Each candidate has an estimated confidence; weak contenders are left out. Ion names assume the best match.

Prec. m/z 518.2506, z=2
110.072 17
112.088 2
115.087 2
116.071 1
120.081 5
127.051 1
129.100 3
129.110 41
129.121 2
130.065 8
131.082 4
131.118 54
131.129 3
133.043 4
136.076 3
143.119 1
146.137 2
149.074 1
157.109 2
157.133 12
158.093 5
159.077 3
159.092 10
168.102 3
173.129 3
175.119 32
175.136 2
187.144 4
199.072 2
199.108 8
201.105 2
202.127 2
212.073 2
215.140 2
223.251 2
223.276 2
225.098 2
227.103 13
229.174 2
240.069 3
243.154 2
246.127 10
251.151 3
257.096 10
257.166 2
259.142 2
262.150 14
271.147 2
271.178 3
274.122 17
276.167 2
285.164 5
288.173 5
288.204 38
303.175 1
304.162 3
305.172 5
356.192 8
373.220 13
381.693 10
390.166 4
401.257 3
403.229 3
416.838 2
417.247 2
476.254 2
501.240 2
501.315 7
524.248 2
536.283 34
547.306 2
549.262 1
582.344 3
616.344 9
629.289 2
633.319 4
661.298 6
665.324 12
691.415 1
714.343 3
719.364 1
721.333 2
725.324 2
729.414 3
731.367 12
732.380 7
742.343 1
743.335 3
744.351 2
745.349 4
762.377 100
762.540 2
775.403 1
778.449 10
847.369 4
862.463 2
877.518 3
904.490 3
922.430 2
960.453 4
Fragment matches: 112.09 [Imm-R-NH3], 133.04 [Imm-C(cam)], 136.08 [Imm-Y], 157.11 [y1-H2O], 158.09 [y1-NH3], 175.12 [y1], 246.13 [a2], 259.14 [y2-NH3], 274.12 [b2], 276.17 [y2], 356.19 [y3-NH3], 373.22 [y3], 381.69 [y6²⁺], 390.17 [internal PEY], 536.28 [y4], 665.32 [y5], 745.35 [y6-NH3], 762.38 [y6]
Call: LC(cam)PEYPTR (prob. 99%)
PTMs: carbamidomethylation on C2 | Precursor mass error: +1.1 ppm | Bond coverage: 6 of 7 | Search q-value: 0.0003 | Protein: P2X purinoceptor 7 (P2RX7, Q99572) | Neutral mass: 1034.487 Da | Stretches of unproven order: L1-C2

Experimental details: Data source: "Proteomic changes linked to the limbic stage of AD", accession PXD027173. The sample originates from Homo sapiens. The sample: material: brain tissue, entorhinal cortex; clinical group: Alzheimer's disease (Braak stage III-IV); extract: NAS-d3 chemical acetylation, unenriched peptides (global proteome and acetylome). The digesting enzyme was trypsin. Precursors were fragmented using HCD; instrument: Q Exactive HF.